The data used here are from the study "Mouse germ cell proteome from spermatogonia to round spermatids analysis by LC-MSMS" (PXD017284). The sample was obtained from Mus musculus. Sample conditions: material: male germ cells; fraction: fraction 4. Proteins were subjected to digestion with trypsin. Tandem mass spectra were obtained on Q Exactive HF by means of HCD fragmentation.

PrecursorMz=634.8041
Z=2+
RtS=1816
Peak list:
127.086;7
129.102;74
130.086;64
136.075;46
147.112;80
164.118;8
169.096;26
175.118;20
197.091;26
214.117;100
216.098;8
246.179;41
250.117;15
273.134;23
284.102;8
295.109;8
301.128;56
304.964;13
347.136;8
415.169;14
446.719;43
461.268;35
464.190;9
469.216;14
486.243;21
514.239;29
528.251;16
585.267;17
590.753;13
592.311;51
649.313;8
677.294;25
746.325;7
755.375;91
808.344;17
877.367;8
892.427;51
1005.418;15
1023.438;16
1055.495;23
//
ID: VNYHYMSQVK, probability 99%
Chemical formula: C57H85N15O16S
Mass error: -6.5 ppm
Intensity explained: 88%
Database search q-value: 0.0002
Source protein: Dual E2 ubiquitin-conjugating enzyme/E3 ubiquitin-protein ligase BIRC6 (Birc6, O88738)
Protein's organism: Mus musculus
Order taken from the database: S7-Q8
What each peak is: [(129.10, "y1-H2O"), (130.09, "y1-NH3"), (136.08, "imm(Y)"), (147.11, "y1"), (197.09, "b2-NH3"), (214.12, "b2"), (216.10, "int SQ"), (246.18, "y2"), (273.13, "int YH-CO"), (295.11, "int YM"), (301.13, "int YH"), (347.14, "int MSQ"), (415.17, "int NYH"), (446.72, "y7++"), (461.27, "y4"), (464.19, "int YHY"), (486.24, "a4"), (514.24, "b4"), (528.25, "y8++"), (585.27, "y9++"), (592.31, "y5"), (677.29, "b5"), (755.38, "y6"), (808.34, "b6"), (877.37, "b7-H2O"), (892.43, "y7"), (1005.42, "b8-H2O"), (1023.44, "b8"), (1055.50, "y8")]